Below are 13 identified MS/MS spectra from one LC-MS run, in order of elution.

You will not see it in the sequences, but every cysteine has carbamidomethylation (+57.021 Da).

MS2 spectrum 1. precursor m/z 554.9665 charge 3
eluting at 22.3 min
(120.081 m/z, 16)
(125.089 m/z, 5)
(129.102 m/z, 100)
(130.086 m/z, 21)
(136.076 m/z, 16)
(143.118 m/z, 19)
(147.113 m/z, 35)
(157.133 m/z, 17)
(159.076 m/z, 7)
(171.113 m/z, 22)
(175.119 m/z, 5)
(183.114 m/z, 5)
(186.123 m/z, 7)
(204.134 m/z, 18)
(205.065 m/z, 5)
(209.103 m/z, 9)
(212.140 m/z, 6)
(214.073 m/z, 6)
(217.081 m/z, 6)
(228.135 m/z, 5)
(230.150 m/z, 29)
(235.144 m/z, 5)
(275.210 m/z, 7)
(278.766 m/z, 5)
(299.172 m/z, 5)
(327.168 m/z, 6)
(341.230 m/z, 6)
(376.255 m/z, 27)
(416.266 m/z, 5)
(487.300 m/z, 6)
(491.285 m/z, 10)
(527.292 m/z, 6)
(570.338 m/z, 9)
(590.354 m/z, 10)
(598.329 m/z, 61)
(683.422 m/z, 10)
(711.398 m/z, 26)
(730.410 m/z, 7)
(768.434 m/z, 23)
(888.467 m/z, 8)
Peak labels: 147.11 y1+ +K, 275.21 y2+ +K, 376.26 y3+ +T, 491.29 y4+ +D, 590.35 y5+ +V, 341.23 b3+ +ALR, 598.33 b5+ +EQ, 768.43 b7+ +LG, 129.10 y1-H2O+, 130.09 y1-NH3+, 730.41 y7-CH4SO+, 157.13 a2+, 570.34 a5+, 299.17 int QLG, 527.29 int LREQ
Proposed peptide: ALREQLGTGM(ox)VDTKK
P(correct): 0.99
Chemical formula: C69H123N21O24S; Calculated monoisotopic mass: 1661.8771 Da; Error: +0.4 ppm; Matched intensity: 57%; Residues whose order the peaks leave open: A1-R3, E4-Q5, L6-G7, T8-M10

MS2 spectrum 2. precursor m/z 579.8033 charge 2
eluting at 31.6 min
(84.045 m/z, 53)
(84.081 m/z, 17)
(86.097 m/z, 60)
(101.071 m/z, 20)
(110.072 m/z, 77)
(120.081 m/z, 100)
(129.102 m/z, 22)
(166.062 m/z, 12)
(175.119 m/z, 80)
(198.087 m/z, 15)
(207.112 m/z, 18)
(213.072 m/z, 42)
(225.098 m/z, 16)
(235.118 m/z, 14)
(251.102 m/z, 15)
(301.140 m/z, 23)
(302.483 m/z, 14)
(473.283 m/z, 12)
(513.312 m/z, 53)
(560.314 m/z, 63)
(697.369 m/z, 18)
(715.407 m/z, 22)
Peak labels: 175.12 y1+ +R, 473.28 y4+ +IAN, 560.31 y5+ +S, 697.37 y6+ +H, 207.11 a2+, 225.10 int HS, 86.10 L/I immonium, 110.07 H immonium, 120.08 F immonium
Proposed peptide: FSGGLHSIANR
P(correct): 0.90
Chemical formula: C50H79N17O15; Calculated monoisotopic mass: 1157.5942 Da; Error: -1.8 ppm; Matched intensity: 58%; Residues whose order the peaks leave open: F1-L5, I8-N10

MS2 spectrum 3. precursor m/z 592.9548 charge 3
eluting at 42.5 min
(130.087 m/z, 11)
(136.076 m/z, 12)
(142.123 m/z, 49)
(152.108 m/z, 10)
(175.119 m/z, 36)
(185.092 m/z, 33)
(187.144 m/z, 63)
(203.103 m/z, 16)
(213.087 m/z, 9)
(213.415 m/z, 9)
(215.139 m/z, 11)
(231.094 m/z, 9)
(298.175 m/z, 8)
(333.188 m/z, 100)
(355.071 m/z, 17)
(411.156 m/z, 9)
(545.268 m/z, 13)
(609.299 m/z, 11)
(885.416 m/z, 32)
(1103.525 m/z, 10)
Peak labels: 175.12 y1+ +R, 333.19 y3+ +TG, 545.27 y5+ +PD, 609.30 y11++, 215.14 b2+ +IT, 1103.53 y10-NH3+, 298.18 b3-H2O+, 187.14 a2+, 185.09 int PS, 203.10 int TT, 213.09 int DP
Proposed peptide: ITTEDPSQGFRPDTGR
P(correct): 0.90
Chemical formula: C74H117N23O28; Calculated monoisotopic mass: 1775.8438 Da; Error: -0.7 ppm; Matched intensity: 66%; Residues whose order the peaks leave open: I1-T2, T3-D5, P6-R11, P12-D13, T14-G15

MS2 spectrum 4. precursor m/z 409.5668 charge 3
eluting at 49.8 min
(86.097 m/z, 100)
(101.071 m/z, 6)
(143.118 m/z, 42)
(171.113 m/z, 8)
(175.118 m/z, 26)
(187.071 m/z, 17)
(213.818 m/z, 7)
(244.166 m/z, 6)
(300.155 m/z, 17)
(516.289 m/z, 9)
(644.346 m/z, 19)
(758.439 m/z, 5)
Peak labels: 175.12 y1+ +R, 516.29 y4+ +NQV, 644.35 y5+ +Q, 171.11 b2+ +AV, 143.12 a2+, 187.07 int GE, 300.16 int GEL, 86.10 L/I immonium, 101.07 Q immonium
Proposed peptide: AVGELIQNQVR
P(correct): 0.90
Chemical formula: C52H91N17O17; Calculated monoisotopic mass: 1225.6779 Da; Error: +0.6 ppm; Matched intensity: 93%; Residues whose order the peaks leave open: A1-V2, G3-I6, N8-V10

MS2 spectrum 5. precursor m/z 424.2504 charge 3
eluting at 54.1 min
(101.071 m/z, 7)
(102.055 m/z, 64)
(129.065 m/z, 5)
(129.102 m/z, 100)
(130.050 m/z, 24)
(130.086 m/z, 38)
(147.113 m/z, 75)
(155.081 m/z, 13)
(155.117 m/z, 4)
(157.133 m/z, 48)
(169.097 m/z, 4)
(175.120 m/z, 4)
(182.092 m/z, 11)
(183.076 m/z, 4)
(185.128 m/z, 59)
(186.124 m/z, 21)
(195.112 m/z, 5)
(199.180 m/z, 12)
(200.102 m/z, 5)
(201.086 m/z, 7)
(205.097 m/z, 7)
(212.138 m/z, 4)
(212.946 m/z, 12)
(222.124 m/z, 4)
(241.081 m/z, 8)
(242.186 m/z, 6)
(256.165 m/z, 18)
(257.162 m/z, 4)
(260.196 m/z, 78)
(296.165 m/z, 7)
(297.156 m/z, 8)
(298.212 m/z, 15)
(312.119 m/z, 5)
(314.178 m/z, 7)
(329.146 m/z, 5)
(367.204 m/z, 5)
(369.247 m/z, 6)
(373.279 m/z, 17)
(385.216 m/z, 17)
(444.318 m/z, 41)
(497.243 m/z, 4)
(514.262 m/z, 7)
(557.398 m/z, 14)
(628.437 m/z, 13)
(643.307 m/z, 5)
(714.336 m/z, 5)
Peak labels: 147.11 y1+ +K, 260.20 y2+ +L, 373.28 y3+ +I, 444.32 y4+ +A, 557.40 y5+ +L, 628.44 y6+ +A, 186.12 b2+ +GK, 314.18 b3+ +Q, 385.22 b4+ +A, 514.26 b5+ +E, 643.31 b6+ +E, 714.34 b7+ +A, 129.10 y1-H2O+, 130.09 y1-NH3+, 242.19 y2-H2O+, 169.10 b2-NH3+, 297.16 b3-NH3+, 367.20 b4-H2O+, 497.24 b5-NH3+, 157.13 int AL-CO, 183.08 int AE-H2O, 185.13 int AL, 200.10 int QA, 201.09 int AE, 256.17 int ALA, 257.16 int KQ, 298.21 int LAI, 329.15 int QAE, 369.25 int ALAI, 101.07 Q immonium, 102.06 E immonium
Proposed peptide: GKQAEEALAILK
P(correct): 0.99
Chemical formula: C56H99N15O18; Calculated monoisotopic mass: 1269.7293 Da; Error: +0.1 ppm; Matched intensity: 85%; Residues whose order the peaks leave open: G1-K2

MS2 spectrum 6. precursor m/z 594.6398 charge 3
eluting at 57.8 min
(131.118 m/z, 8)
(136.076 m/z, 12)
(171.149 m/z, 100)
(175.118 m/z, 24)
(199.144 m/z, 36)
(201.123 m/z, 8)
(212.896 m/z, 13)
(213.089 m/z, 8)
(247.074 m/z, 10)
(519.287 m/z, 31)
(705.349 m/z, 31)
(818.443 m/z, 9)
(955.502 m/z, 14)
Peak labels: 175.12 y1+ +R, 519.29 y5+, 705.35 y7+ +AD, 955.50 y9+ +HL, 199.14 b2+ +VV, 171.15 a2+, 201.12 int IS
Proposed peptide: VVISPDTDHLADSVASR
P(correct): 0.90
Chemical formula: C75H124N22O28; Calculated monoisotopic mass: 1780.8955 Da; Error: +1.1 ppm; Matched intensity: 80%; Residues whose order the peaks leave open: I3-D8, H9-L10, A11-D12, S13-S16

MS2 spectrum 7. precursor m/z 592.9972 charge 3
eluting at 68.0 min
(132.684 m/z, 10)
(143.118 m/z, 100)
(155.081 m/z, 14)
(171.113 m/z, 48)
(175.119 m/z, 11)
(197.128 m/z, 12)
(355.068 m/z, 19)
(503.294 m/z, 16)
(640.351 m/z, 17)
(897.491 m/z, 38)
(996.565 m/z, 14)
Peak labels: 175.12 y1+ +R, 503.29 y5+, 640.35 y6+ +H, 897.49 y9+ +SAV, 996.57 y10+ +V, 171.11 b2+ +GI, 143.12 a2+, 155.08 int PG
Proposed peptide: GIAPGNGTLVSAVHTAVGR
P(correct): 0.90
Chemical formula: C76H129N25O24; Calculated monoisotopic mass: 1775.9642 Da; Error: +3.1 ppm; Matched intensity: 86%; Residues whose order the peaks leave open: G1-I2, A3-L9, S11-V13, T15-G18

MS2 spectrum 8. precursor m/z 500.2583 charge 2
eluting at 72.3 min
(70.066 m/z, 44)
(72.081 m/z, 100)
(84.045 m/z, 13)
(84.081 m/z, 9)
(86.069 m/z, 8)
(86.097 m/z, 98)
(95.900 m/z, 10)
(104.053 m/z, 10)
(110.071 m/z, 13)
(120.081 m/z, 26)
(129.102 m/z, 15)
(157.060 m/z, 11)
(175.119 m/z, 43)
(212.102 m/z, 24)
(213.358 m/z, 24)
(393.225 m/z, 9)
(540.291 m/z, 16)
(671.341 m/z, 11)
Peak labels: 175.12 y1+ +R, 393.23 y3+ +AF, 540.29 y4+ +F, 671.34 y5+ +M, 212.10 b2-H2O+, 72.08 V immonium, 84.05 Q-NH3 immonium, 104.05 M immonium, 120.08 F immonium
Proposed peptide: QTVMFAFR
P(correct): 0.99
Chemical formula: C46H70N12O11S; Calculated monoisotopic mass: 998.5008 Da; Error: +1.3 ppm; Matched intensity: 52%; Residues whose order the peaks leave open: Q1-V3, A6-F7

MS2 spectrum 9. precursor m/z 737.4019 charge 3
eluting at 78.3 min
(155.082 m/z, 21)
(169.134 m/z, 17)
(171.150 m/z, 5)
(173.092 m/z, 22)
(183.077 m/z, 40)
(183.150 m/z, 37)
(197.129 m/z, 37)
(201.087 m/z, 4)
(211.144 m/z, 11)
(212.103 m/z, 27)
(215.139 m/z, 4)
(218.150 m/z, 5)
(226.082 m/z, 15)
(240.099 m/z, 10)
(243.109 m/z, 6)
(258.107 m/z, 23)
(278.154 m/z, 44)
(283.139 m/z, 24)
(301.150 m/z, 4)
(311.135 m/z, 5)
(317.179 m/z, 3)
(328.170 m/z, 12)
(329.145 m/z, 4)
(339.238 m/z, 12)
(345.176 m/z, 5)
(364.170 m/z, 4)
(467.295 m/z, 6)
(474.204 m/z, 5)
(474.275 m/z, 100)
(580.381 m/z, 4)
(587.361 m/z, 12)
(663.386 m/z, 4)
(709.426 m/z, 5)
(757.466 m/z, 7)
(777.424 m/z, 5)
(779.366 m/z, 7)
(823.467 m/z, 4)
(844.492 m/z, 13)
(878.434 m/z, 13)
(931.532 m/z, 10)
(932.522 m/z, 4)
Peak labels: 278.15 y2+ +MK, 474.28 y4+ +PV, 587.36 y5+ +I, 757.47 y7+ +GI, 844.49 y8+ +S, 931.53 y9+ +S, 201.09 b2+ +EA, 258.11 b3+ +G, 329.15 b4+ +A, 932.52 y17-H2O++, 183.08 b2-H2O+, 240.10 b3-H2O+, 311.14 b4-H2O+, 777.42 b8-H2O+, 173.09 a2+, 301.15 a4+, 169.13 int PV-CO, 183.15 int PI-CO, 197.13 int PV, 211.14 int PI, 243.11 int NQ, 328.17 int PVM, 339.24 int PIK, 345.18 int SSGI, 467.30 int PIKQ, 580.38 int PIKQI, 709.43 int PIKQIE
Proposed peptide: EAGAPIKQIENQSSGIIPVMK
P(correct): 0.90
Chemical formula: C96H164N26O31S; Calculated monoisotopic mass: 2209.1777 Da; Error: +2.8 ppm; Matched intensity: 77%; Residues whose order the peaks leave open: E1-A2, P5-Q12, G15-I16, P18-V19, M20-K21

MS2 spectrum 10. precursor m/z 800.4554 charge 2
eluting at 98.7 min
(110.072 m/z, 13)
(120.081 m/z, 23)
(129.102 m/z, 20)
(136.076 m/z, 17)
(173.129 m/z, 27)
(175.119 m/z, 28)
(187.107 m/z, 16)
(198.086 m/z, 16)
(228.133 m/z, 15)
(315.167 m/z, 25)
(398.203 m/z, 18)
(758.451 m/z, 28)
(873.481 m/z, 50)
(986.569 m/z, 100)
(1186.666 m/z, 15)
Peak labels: 175.12 y1+ +R, 758.45 y8+, 873.48 y9+ +D, 986.57 y10+ +I, 1186.67 y12+ +TV, 187.11 b2+ +VS, 228.13 int IN, 315.17 int SIN
Proposed peptide: VSINTVIDASVVGGLR
P(correct): 0.90
Chemical formula: C69H122N20O23; Calculated monoisotopic mass: 1598.8992 Da; Error: -1.8 ppm; Matched intensity: 67%; Residues whose order the peaks leave open: V1-S2, I3-N4, T5-V6, A9-L15

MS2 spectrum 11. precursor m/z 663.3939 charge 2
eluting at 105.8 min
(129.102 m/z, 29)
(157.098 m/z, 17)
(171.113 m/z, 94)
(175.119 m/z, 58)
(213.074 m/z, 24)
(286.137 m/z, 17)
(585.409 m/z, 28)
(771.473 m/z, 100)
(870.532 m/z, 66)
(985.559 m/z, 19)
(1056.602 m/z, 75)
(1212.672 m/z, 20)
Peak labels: 175.12 y1+ +R, 585.41 y5+, 771.47 y7+ +GE, 870.53 y8+ +V, 985.56 y9+ +D, 1056.60 y10+ +A, 171.11 b2+ +IG, 129.10 int GV-CO, 157.10 int GV, 286.14 int VAD
Proposed peptide: IGVADVGEALLLR
P(correct): 0.99
Chemical formula: C59H104N16O18; Calculated monoisotopic mass: 1324.7715 Da; Error: +1.4 ppm; Matched intensity: 92%; Residues whose order the peaks leave open: I1-G2, G7-E8, A9-L12

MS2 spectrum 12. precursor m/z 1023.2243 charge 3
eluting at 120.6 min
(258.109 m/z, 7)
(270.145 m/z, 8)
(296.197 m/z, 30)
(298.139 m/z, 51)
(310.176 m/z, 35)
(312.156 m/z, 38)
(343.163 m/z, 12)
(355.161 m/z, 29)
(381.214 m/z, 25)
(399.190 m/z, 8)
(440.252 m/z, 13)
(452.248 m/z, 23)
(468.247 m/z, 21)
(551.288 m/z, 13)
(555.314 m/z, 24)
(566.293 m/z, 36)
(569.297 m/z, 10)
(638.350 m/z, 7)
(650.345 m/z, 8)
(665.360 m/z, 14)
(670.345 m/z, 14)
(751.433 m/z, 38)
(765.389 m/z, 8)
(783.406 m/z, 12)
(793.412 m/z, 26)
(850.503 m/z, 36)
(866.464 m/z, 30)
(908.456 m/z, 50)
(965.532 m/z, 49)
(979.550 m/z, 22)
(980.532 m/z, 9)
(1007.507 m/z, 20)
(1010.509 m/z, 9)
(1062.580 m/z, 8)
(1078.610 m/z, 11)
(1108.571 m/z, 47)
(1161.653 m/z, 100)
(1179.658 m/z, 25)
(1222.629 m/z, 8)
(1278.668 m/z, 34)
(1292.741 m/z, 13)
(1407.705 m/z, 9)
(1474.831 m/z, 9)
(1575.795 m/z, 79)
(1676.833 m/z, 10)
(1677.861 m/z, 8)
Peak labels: 310.18 y2+ +YK, 381.21 y3+ +A, 452.25 y4+ +A, 566.29 y5+ +N, 665.36 y6+ +V, 793.41 y7+ +Q, 908.46 y8+ +D, 1007.51 y9+ +V, 1108.57 y10+ +T, 1278.67 y12+ +GL, 1407.71 y13+ +E, 1575.80 y15+ +PA, 1676.83 y16+ +T, 296.20 b3+ +VPV, 638.35 b7+, 751.43 b8+ +I, 850.50 b9+ +V, 965.53 b10+ +D, 1078.61 b11+ +L, 1179.66 b12+ +T, 1292.74 b13+ +I, 1161.65 b12-H2O+, 1474.83 b15-H2O+, 258.11 int AEG, 270.15 int TPA, 298.14 int PAE, 343.16 int VDQ, 355.16 int PAEG, 468.25 int PAEGL, 555.31 int PTGSIV
Proposed peptide: VPVPTGSIVDLTIVTPAEGLTVDQVNAAYK
P(correct): 0.99
Chemical formula: C138H227N33O45; Calculated monoisotopic mass: 3066.6489 Da; Error: +0.7 ppm; Matched intensity: 80%; Residues whose order the peaks leave open: V1-V3, P4-S7, P16-A17, G19-L20, Y29-K30

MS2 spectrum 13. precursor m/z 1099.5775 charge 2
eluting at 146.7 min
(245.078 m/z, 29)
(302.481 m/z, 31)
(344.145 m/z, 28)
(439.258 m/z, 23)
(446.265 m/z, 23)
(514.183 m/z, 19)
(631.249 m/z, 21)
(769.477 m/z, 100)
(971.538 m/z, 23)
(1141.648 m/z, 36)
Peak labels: 446.27 y4+, 769.48 y7+ +PLL, 971.54 y9+ +SD, 1141.65 y11+ +GI, 631.25 b6+, 514.18 b5-H2O+, 245.08 int DE, 344.15 int DEV, 439.26 int DPLL
Proposed peptide: ESADEVLEALGISDPLLDLAK
P(correct): 0.90
Chemical formula: C96H160N22O36; Calculated monoisotopic mass: 2197.1366 Da; Error: +1.8 ppm; Matched intensity: 91%; Residues whose order the peaks leave open: E1-V6, L7-L10, G11-I12, S13-D14, P15-L17, D18-K21

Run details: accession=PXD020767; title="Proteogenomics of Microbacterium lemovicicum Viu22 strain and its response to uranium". Material from Microbacterium sp. LEw-1055 was analysed. Conditions of this sample: strain: Viu22. The digest was prepared with trypsin. Run on Q Exactive HF.